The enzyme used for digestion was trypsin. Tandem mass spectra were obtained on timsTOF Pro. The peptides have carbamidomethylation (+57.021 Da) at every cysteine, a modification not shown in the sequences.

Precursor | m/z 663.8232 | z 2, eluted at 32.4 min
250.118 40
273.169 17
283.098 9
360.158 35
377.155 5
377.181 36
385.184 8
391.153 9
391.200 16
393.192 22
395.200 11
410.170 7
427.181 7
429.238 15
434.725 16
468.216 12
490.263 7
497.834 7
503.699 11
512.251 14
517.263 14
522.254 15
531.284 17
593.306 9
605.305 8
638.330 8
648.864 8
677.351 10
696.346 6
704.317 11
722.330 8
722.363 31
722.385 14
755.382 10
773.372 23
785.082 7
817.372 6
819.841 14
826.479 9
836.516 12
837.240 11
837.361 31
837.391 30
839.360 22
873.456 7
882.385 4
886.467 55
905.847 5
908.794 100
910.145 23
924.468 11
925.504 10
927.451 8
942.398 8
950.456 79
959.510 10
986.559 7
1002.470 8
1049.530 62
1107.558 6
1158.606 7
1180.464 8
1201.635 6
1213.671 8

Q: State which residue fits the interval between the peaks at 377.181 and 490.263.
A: Subtraction gives 113.082, which matches the residue mass of leucine or isoleucine (L/I) (113.084).

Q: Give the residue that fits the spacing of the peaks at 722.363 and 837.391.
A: For a gap of 115.028, the match is aspartate (D), with residue mass 115.027.

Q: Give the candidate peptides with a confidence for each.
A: NYVIDTVEM[Oxidation]AR, 99%

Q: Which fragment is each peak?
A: 950.456 [y8], 1049.530 [y9], 886.467 [y8-CH4SO], 250.118 [a2], 377.181 [b3], 360.158 [b3-NH3], 722.363 [y6], 837.391 [y7], 393.192 [y3], 429.238 [internal VIDT], 605.305 [b5], 490.263 [b4]